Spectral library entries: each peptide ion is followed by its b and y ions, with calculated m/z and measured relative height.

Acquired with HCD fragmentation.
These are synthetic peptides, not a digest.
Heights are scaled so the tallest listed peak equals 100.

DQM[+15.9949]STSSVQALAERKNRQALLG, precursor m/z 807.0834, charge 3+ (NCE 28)
MZ=244.093 I=49 ann=b2
MZ=391.128 I=23 ann=b3
MZ=478.160 I=4 ann=b4
MZ=528.325 I=2 ann=y9^2+
MZ=628.365 I=5 ann=y11^2+
MZ=684.907 I=5 ann=y12^2+
MZ=720.426 I=11 ann=y13^2+
MZ=784.455 I=19 ann=y14^2+
MZ=833.989 I=13 ann=y15^2+
MZ=877.505 I=31 ann=y16^2+
MZ=921.021 I=67 ann=y17^2+
MZ=971.545 I=52 ann=y18^2+
MZ=1015.061 I=100 ann=y19^2+
MZ=1088.579 I=46 ann=y20^2+

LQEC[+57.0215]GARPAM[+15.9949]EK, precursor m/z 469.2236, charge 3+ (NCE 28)
MZ=147.113 I=2 ann=y1
MZ=242.150 I=16 ann=b2
MZ=276.155 I=1 ann=y2
MZ=296.144 I=1 ann=y5^2+
MZ=371.193 I=2 ann=b3
MZ=374.195 I=1 ann=y6^2+
MZ=408.195 I=1 ann=b7^2+
MZ=409.713 I=1 ann=y7^2+
MZ=423.191 I=1 ann=y3
MZ=438.224 I=6 ann=y8^2+
MZ=492.240 I=1 ann=b9^2+
MZ=518.239 I=16 ann=y9^2+
MZ=582.760 I=100 ann=y10^2+
MZ=588.245 I=1 ann=b5
MZ=591.281 I=3 ann=y5
MZ=630.279 I=1 ann=b11^2+
MZ=646.790 I=45 ann=y11^2+
MZ=747.382 I=1 ann=y6
MZ=818.419 I=1 ann=y7
MZ=875.440 I=1 ann=y8
MZ=1035.471 I=1 ann=y9

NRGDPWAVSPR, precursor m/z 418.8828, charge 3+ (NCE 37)
MZ=136.589 I=1 ann=y2^2+
MZ=175.119 I=21 ann=y1
MZ=180.106 I=1 ann=y3^2+
MZ=222.104 I=2 ann=b4^2+
MZ=229.640 I=1 ann=y4^2+
MZ=270.630 I=1 ann=b5^2+
MZ=271.151 I=8 ann=b2
MZ=272.172 I=17 ann=y2
MZ=328.173 I=6 ann=b3
MZ=359.204 I=33 ann=y3
MZ=363.670 I=1 ann=b6^2+
MZ=399.188 I=2 ann=b7^2+
MZ=443.200 I=100 ann=b4
MZ=458.272 I=49 ann=y4
MZ=529.309 I=65 ann=y5
MZ=540.253 I=32 ann=b5
MZ=715.389 I=4 ann=y6
MZ=726.332 I=7 ann=b6
MZ=797.369 I=3 ann=b7

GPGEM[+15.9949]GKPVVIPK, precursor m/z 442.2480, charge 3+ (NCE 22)
MZ=147.113 I=13 ann=y1
MZ=155.081 I=17 ann=b2
MZ=244.166 I=21 ann=y2
MZ=326.723 I=17 ann=y6^2+
MZ=337.152 I=6 ann=b7^2+
MZ=341.146 I=5 ann=b4
MZ=435.213 I=3 ann=b9^2+
MZ=456.318 I=4 ann=y4
MZ=484.747 I=4 ann=b10^2+
MZ=488.181 I=2 ann=b5
MZ=492.799 I=7 ann=y9^2+
MZ=541.289 I=7 ann=b11^2+
MZ=557.320 I=4 ann=y10^2+
MZ=585.831 I=100 ann=y11^2+
MZ=589.816 I=3 ann=b12^2+
MZ=652.439 I=10 ann=y6
MZ=673.297 I=5 ann=b7
MZ=770.350 I=11 ann=b8

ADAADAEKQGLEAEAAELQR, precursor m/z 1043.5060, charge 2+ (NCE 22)
MZ=175.119 I=4 ann=y1
MZ=644.252 I=14 ann=b7
MZ=687.378 I=5 ann=y6
MZ=721.884 I=8 ann=y13^2+
MZ=816.421 I=6 ann=y7
MZ=821.923 I=35 ann=y15^2+
MZ=879.437 I=5 ann=y16^2+
MZ=887.458 I=6 ann=y8
MZ=900.406 I=19 ann=b9
MZ=950.474 I=100 ann=y18^2+
MZ=1016.501 I=6 ann=y9
MZ=1070.511 I=7 ann=b11
MZ=1186.606 I=23 ann=y11
MZ=1199.554 I=6 ann=b12
MZ=1314.665 I=27 ann=y12
MZ=1442.760 I=8 ann=y13

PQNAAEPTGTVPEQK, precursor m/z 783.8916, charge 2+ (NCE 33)
MZ=147.113 I=3 ann=y1
MZ=226.119 I=37 ann=b2
MZ=275.171 I=12 ann=y2
MZ=340.162 I=27 ann=b3
MZ=404.214 I=2 ann=y3
MZ=411.199 I=19 ann=b4
MZ=478.756 I=1 ann=y9^2+
MZ=482.236 I=9 ann=b5
MZ=501.267 I=100 ann=y4
MZ=600.335 I=7 ann=y5
MZ=611.278 I=19 ann=b6
MZ=701.383 I=2 ann=y6
MZ=708.331 I=2 ann=b7
MZ=758.404 I=6 ann=y7
MZ=809.379 I=1 ann=b8
MZ=859.452 I=3 ann=y8
MZ=956.505 I=49 ann=y9
MZ=967.448 I=2 ann=b10
MZ=1066.516 I=4 ann=b11
MZ=1085.547 I=9 ann=y10
MZ=1156.584 I=10 ann=y11
MZ=1227.622 I=6 ann=y12
MZ=1292.612 I=1 ann=b13
MZ=1341.664 I=13 ann=y13

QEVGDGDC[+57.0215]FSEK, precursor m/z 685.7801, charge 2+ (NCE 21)
MZ=147.113 I=10 ann=y1
MZ=258.108 I=46 ann=b2
MZ=276.155 I=7 ann=y2
MZ=357.177 I=25 ann=b3
MZ=363.187 I=21 ann=y3
MZ=414.198 I=2 ann=b4
MZ=479.185 I=1 ann=y8^2+
MZ=507.695 I=20 ann=y9^2+
MZ=510.256 I=8 ann=y4
MZ=529.225 I=7 ann=b5
MZ=557.229 I=77 ann=y10^2+
MZ=670.286 I=20 ann=y5
MZ=701.274 I=5 ann=b7
MZ=785.313 I=11 ann=y6
MZ=842.335 I=72 ann=y7
MZ=957.362 I=25 ann=y8
MZ=1014.383 I=100 ann=y9
MZ=1113.452 I=55 ann=y10
MZ=1224.447 I=2 ann=b11
MZ=1242.494 I=4 ann=y11

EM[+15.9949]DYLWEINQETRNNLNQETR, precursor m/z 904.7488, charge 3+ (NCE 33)
MZ=175.119 I=8 ann=y1
MZ=276.167 I=18 ann=y2
MZ=277.085 I=8 ann=b2
MZ=392.112 I=7 ann=b3
MZ=405.209 I=3 ann=y3
MZ=533.268 I=3 ann=y4
MZ=555.176 I=5 ann=b4
MZ=623.318 I=9 ann=y10^2+
MZ=647.311 I=5 ann=y5
MZ=668.260 I=2 ann=b5
MZ=687.840 I=3 ann=y11^2+
MZ=751.869 I=5 ann=y12^2+
MZ=760.395 I=3 ann=y6
MZ=808.890 I=27 ann=y13^2+
MZ=865.432 I=38 ann=y14^2+
MZ=874.438 I=2 ann=y7
MZ=929.954 I=54 ann=y15^2+
MZ=1022.993 I=100 ann=y16^2+
MZ=1079.535 I=46 ann=y17^2+
MZ=1161.067 I=15 ann=y18^2+
MZ=1218.581 I=19 ann=y19^2+

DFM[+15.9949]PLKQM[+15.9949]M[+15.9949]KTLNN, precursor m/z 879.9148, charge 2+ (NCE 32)
MZ=133.061 I=14 ann=y1
MZ=247.104 I=44 ann=y2
MZ=263.103 I=71 ann=b2
MZ=360.188 I=21 ann=y3
MZ=410.138 I=100 ann=b3
MZ=461.235 I=11 ann=y4
MZ=589.330 I=24 ann=y5
MZ=675.349 I=51 ann=y11^2+
MZ=700.325 I=10 ann=b11^2+
MZ=748.867 I=21 ann=y12^2+
MZ=822.401 I=39 ann=y13^2+

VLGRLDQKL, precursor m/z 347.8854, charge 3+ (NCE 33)
MZ=132.102 I=54 ann=y1
MZ=213.160 I=19 ann=b2
MZ=260.197 I=95 ann=y2
MZ=270.181 I=9 ann=b3
MZ=270.187 I=9 ann=b5^2+
MZ=388.255 I=18 ann=y3
MZ=415.248 I=100 ann=y7^2+
MZ=426.282 I=5 ann=b4
MZ=471.790 I=26 ann=y8^2+
MZ=503.282 I=8 ann=y4
MZ=654.393 I=16 ann=b6
MZ=829.489 I=72 ann=y7

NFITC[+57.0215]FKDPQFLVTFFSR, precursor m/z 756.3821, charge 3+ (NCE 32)
MZ=175.119 I=7 ann=y1
MZ=262.119 I=77 ann=b2
MZ=262.151 I=7 ann=y2
MZ=278.648 I=1 ann=y4^2+
MZ=329.171 I=1 ann=y5^2+
MZ=375.203 I=51 ann=b3
MZ=378.706 I=1 ann=y6^2+
MZ=409.219 I=17 ann=y3
MZ=435.248 I=1 ann=y7^2+
MZ=476.250 I=7 ann=b4
MZ=513.739 I=2 ann=b8^2+
MZ=556.288 I=27 ann=y4
MZ=562.266 I=2 ann=b9^2+
MZ=621.338 I=8 ann=y10^2+
MZ=626.295 I=9 ann=b10^2+
MZ=636.281 I=1 ann=b5
MZ=657.336 I=96 ann=y5
MZ=678.851 I=1 ann=y11^2+
MZ=699.829 I=12 ann=b11^2+
MZ=742.898 I=12 ann=y12^2+
MZ=756.404 I=100 ann=y6
MZ=783.349 I=2 ann=b6
MZ=816.433 I=11 ann=y13^2+
MZ=869.488 I=48 ann=y7
MZ=896.448 I=15 ann=y14^2+
MZ=911.444 I=2 ann=b7
MZ=929.963 I=1 ann=b15^2+
MZ=946.972 I=48 ann=y15^2+
MZ=1003.498 I=28 ann=b16^2+
MZ=1003.514 I=28 ann=y16^2+
MZ=1016.556 I=35 ann=y8
MZ=1026.471 I=14 ann=b8
MZ=1123.524 I=2 ann=b9
MZ=1144.615 I=3 ann=y9
MZ=1241.668 I=49 ann=y10
MZ=1251.583 I=10 ann=b10
MZ=1356.695 I=18 ann=y11
MZ=1398.651 I=3 ann=b11
MZ=1484.790 I=3 ann=y12
MZ=1511.735 I=1 ann=b12
MZ=1631.858 I=1 ann=y13

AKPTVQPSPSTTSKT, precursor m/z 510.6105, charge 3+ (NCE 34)
MZ=120.066 I=6 ann=y1
MZ=200.139 I=35 ann=b2
MZ=248.160 I=10 ann=y2
MZ=249.158 I=3 ann=b5^2+
MZ=297.192 I=2 ann=b3
MZ=313.187 I=18 ann=b6^2+
MZ=335.193 I=10 ann=y3
MZ=361.190 I=30 ann=y7^2+
MZ=398.240 I=13 ann=b4
MZ=404.706 I=1 ann=y8^2+
MZ=405.229 I=3 ann=b8^2+
MZ=436.240 I=14 ann=y4
MZ=453.232 I=8 ann=y9^2+
MZ=497.308 I=18 ann=b5
MZ=537.288 I=15 ann=y5
MZ=624.320 I=17 ann=y6
MZ=625.367 I=35 ann=b6
MZ=665.846 I=3 ann=y13^2+
MZ=721.373 I=100 ann=y7
MZ=808.405 I=10 ann=y8
MZ=905.457 I=29 ann=y9
MZ=1033.516 I=1 ann=y10
MZ=1132.584 I=1 ann=y11

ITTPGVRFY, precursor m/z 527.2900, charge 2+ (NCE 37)
MZ=182.081 I=9 ann=y1
MZ=215.139 I=9 ann=b2
MZ=329.150 I=2 ann=y2
MZ=369.700 I=50 ann=y6^2+
MZ=420.224 I=2 ann=y7^2+
MZ=485.251 I=6 ann=y3
MZ=584.319 I=9 ann=y4
MZ=641.341 I=47 ann=y5
MZ=738.393 I=100 ann=y6
MZ=839.441 I=25 ann=y7
MZ=940.489 I=17 ann=y8

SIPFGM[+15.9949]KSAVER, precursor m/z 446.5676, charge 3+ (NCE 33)
MZ=175.119 I=28 ann=y1
MZ=201.123 I=29 ann=b2
MZ=237.637 I=1 ann=y4^2+
MZ=281.153 I=1 ann=y5^2+
MZ=304.162 I=13 ann=y2
MZ=345.201 I=9 ann=y6^2+
MZ=403.230 I=29 ann=y3
MZ=418.718 I=10 ann=y7^2+
MZ=447.229 I=55 ann=y8^2+
MZ=468.236 I=1 ann=b9^2+
MZ=474.267 I=44 ann=y4
MZ=520.763 I=92 ann=y9^2+
MZ=561.299 I=83 ann=y5
MZ=569.290 I=100 ann=y10^2+
MZ=689.394 I=36 ann=y6
MZ=836.429 I=4 ann=y7
MZ=893.451 I=23 ann=y8
MZ=1040.519 I=7 ann=y9